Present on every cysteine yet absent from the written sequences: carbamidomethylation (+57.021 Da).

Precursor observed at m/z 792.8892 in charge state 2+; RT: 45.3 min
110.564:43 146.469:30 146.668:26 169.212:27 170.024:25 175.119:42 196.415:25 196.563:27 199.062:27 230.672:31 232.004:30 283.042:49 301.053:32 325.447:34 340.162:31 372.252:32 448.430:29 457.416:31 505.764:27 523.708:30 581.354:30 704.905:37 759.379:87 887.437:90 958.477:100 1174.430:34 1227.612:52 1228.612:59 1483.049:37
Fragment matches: none made
Assignment: no peptide assigned

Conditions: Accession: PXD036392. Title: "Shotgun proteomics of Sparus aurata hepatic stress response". The sample was sourced from Sparus aurata. Experimental condition: material: liver; trial: net handling; time: 45 days. The peptides result from digestion with trypsin. The instrument was Q Exactive.